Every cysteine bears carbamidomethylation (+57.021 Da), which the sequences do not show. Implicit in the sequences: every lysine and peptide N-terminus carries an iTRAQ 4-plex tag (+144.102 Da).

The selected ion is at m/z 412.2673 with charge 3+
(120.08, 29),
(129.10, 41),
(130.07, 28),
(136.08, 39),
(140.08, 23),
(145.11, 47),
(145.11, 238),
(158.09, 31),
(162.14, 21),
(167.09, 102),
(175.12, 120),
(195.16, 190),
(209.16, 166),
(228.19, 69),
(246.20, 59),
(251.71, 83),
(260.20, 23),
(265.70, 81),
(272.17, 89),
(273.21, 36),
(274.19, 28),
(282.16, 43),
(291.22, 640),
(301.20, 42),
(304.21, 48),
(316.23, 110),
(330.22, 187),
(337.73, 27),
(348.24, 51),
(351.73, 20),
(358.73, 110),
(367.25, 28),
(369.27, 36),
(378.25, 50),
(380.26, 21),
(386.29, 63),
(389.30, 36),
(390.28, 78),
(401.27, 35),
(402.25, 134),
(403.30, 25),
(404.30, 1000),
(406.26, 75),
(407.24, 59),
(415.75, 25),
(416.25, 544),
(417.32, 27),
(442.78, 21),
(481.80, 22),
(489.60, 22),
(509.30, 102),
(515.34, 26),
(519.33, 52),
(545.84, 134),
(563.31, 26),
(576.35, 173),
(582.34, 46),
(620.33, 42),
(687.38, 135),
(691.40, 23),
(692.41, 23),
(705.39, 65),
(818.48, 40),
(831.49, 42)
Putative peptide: KLEGDLK
Conf.: 0.30
Other contenders: KLEGDIK (0.30); KIEGDLK (0.30)
Observed mass: 1233.780 Da
Marked peaks, taking the likeliest candidate: 404.30: y2 | 291.22: y1 | 416.25: b5^2 | 330.22: b3^2 | 576.35: y4 | 209.16: b1^2 | 687.38: y5-H2O | 358.73: b4^2 | 265.70: b2^2 | 406.26: p-H2O^3 | 705.39: y5 | 386.29: y2-H2O | 407.24: b5-H2O^2 | 519.33: y3 | 831.49: b5 | 818.48: y6 | 273.21: y1-H2O | 274.19: y1-NH3 | 417.32: b1

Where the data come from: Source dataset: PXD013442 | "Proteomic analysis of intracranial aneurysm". Source organism: Homo sapiens. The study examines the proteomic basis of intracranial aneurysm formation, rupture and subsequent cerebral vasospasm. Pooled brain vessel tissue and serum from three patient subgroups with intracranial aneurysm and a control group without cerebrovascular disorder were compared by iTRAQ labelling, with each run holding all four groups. The protein sample was treated with trypsin for digestion. MS2 spectra: HCD, acquired on LTQ Orbitrap.